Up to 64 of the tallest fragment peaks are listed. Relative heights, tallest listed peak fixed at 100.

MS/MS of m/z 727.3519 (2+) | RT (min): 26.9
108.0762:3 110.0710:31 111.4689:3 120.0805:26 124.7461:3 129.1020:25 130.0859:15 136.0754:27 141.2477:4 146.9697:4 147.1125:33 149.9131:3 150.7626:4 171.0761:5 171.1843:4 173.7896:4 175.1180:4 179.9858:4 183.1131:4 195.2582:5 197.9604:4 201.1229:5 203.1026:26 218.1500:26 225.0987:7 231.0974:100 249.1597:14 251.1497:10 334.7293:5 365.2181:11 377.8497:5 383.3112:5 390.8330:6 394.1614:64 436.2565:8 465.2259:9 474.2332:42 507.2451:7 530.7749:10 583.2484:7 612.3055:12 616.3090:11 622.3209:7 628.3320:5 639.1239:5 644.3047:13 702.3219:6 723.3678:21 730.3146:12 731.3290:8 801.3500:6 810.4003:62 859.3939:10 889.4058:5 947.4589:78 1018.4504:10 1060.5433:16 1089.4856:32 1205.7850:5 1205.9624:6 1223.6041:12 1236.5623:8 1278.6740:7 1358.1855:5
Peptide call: SE[+14.0157]YIHSTGEAFAK
Posterior probability: 90%
Other contenders: none close
Share of listed intensity explained: 81%
Cleavages seen: 11 of 12
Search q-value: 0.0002
Precursor neutral mass: 1452.689 Da
Order not fixed by the main ion series: S1-E2
Identified fragments: {"147.1125": "y1 +K", "218.1500": "y2 +A", "365.2181": "y3 +F", "436.2565": "y4 +A", "622.3209": "y6 +GE", "723.3678": "y7 +T", "810.4003": "y8 +S", "947.4589": "y9 +H", "474.2332": "y9^2", "1060.5433": "y10 +I", "530.7749": "y10^2", "1223.6041": "y11 +Y", "612.3055": "y11^2", "231.0974": "b2 +SE[+14.0157]", "394.1614": "b3 +Y", "507.2451": "b4 +I", "644.3047": "b5 +H", "889.4058": "b8 +STG", "1018.4504": "b9 +E", "1089.4856": "b10 +A", "1236.5623": "b11 +F", "129.1020": "y1-H2O", "130.0859": "y1-NH3", "201.1229": "y2-NH3", "465.2259": "y9-H2O^2", "203.1026": "a2", "616.3090": "a5", "225.0987": "int(HS)", "251.1497": "int(IH)", "110.0710": "Imm-H", "120.0805": "Imm-F", "136.0754": "Imm-Y"}

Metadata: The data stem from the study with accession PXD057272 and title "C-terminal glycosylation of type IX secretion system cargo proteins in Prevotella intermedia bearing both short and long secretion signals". This sample is of Prevotella intermedia ATCC 25611 = DSM 20706 origin. Sample details: strain: ATCC 25611; medium: brain-heart infusion and tryptic soy broth with hemin, vitamin K and cysteine; time: 24 h growth. The digesting enzyme was trypsin. Run on Orbitrap Fusion Lumos.